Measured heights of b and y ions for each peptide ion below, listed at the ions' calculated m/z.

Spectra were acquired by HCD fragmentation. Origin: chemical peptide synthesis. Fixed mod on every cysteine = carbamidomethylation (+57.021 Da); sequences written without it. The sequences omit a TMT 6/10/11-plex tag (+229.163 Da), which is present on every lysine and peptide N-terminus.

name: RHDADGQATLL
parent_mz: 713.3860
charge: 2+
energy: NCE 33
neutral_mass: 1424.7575
peaks:
  1181.5861: 5  # b9+
  1080.5383: 7  # b8+
  1009.5013: 4  # b7+
  881.4427: 2  # b6+
  824.4212: 24  # b5+
  788.4149: 2  # y8+
  709.3943: 3  # b4+
  647.8387: 68  # b10++
  638.3572: 18  # b3+
  602.3508: 3  # y6+
  591.2967: 100  # b9++
  540.7728: 52  # b8++
  523.3303: 3  # b2+
  505.2543: 31  # b7++
  441.2250: 4  # b6++
  412.7143: 52  # b5++
  386.2713: 5  # b1+
  346.2336: 2  # y3+
  245.1860: 11  # y2+
  132.1019: 1  # y1+

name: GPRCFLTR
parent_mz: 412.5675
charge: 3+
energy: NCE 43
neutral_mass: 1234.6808
peaks:
  847.4446: 1  # b5+
  696.3497: 20  # y5+
  536.3191: 25  # y4+
  480.7680: 3  # b6++
  475.2555: 5  # y7++
  424.2260: 15  # b5++
  389.2507: 38  # y3+
  350.6917: 31  # b4++
  287.1917: 92  # b1+
  276.1666: 39  # y2+
  270.6764: 39  # b3++
  175.1190: 100  # y1+

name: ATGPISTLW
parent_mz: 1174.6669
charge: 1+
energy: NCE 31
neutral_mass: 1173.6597
peaks:
  970.5771: 72  # b8+
  874.4669: 4  # y8+
  857.4930: 100  # b7+
  773.4192: 4  # y7+
  756.4453: 89  # b6+
  716.3978: 7  # y6+
  669.4133: 99  # b5+
  556.3292: 22  # b4+
  459.2765: 63  # b3+
  402.2550: 55  # b2+
  318.1812: 4  # y2+
  301.2073: 48  # b1+
  205.0972: 3  # y1+

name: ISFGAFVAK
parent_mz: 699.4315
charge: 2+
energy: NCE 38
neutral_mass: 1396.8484
peaks:
  1055.6086: 70  # y8+
  1022.5872: 17  # b8+
  968.5767: 24  # y7+
  951.5501: 36  # b7+
  852.4817: 49  # b6+
  821.5082: 47  # y6+
  764.4868: 13  # y5+
  705.4133: 55  # b5+
  693.4497: 40  # y4+
  634.3762: 35  # b4+
  577.3547: 26  # b3+
  546.3813: 47  # y3+
  447.3128: 82  # y2+
  430.2863: 65  # b2+
  376.2757: 74  # y1+
  343.2543: 100  # b1+

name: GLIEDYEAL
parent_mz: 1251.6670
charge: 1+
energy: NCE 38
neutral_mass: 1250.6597
peaks:
  1120.5724: 3  # b8+
  1049.5353: 16  # b7+
  920.4927: 14  # b6+
  757.4293: 100  # b5+
  642.4024: 26  # b4+
  513.3598: 38  # b3+
  400.2757: 93  # b2+
  287.1917: 51  # b1+

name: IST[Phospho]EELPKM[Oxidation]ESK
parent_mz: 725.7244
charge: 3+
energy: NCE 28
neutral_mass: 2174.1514
peaks:
  1193.6964: 2  # y6+
  982.4695: 21  # b6+
  916.9595: 7  # y11++
  869.3855: 18  # b5+
  856.9327: 6  # b10++
  782.9365: 69  # y9++
  740.3429: 8  # b4+
  739.3857: 6  # y4+
  718.8937: 26  # b8++
  718.4152: 29  # y8++
  653.8939: 53  # y7++
  611.3003: 7  # b3+
  597.3519: 100  # y6++
  592.3503: 8  # y3+
  548.8254: 2  # y5++
  463.3078: 15  # y2+
  430.2863: 12  # b2+
  376.2757: 20  # y1+
  343.2543: 34  # b1+

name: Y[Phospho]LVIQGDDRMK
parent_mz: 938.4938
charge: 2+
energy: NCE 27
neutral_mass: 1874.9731
peaks:
  1403.7878: 6  # y10+
  1290.7037: 5  # y9+
  1213.5703: 32  # b8+
  1191.6354: 15  # y8+
  1098.5433: 54  # b7+
  1078.5513: 21  # y7+
  950.4927: 32  # y6+
  926.4950: 39  # b5+
  893.4712: 6  # y5+
  798.4364: 45  # b4+
  778.4443: 100  # y4+
  750.8596: 8  # b10++
  702.3975: 6  # y10++
  685.3524: 40  # b3+
  663.4174: 81  # y3+
  596.3213: 6  # y8++
  586.2839: 17  # b2+
  507.3162: 16  # y2+
  473.1999: 26  # b1+
  376.2757: 36  # y1+

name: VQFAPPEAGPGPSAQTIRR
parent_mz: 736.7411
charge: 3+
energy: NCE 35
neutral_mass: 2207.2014
peaks:
  1533.8132: 2  # y15+
  1436.7605: 3  # y14+
  1377.7365: 3  # b12+
  1339.7076: 1  # y13+
  1280.6836: 4  # b11+
  1210.6650: 4  # y12+
  1139.6279: 5  # y11+
  1126.6094: 13  # b9+
  1082.6066: 5  # y10+
  1069.5880: 8  # b8+
  1017.5521: 10  # b18++
  998.5508: 15  # b7+
  985.5538: 5  # y9+
  940.4923: 18  # y18++
  928.5323: 6  # y8+
  876.4630: 11  # y17++
  831.4796: 2  # y7+
  802.9288: 11  # y16++
  772.4555: 6  # b5+
  767.4102: 35  # y15++
  744.4475: 2  # y6+
  718.8839: 6  # y14++
  675.4027: 100  # b4+
  673.4104: 2  # y5+
  670.3575: 2  # y13++
  605.8362: 42  # y12++
  604.3656: 42  # b3+
  570.3176: 18  # y11++
  545.3518: 2  # y4+
  541.8069: 24  # y10++
  493.2805: 2  # y9++
  464.7698: 8  # y8++
  457.2972: 26  # b2+
  372.7274: 1  # y6++
  331.2201: 1  # y2+
  329.2386: 20  # b1+
  273.1795: 1  # y4++
  175.1190: 25  # y1+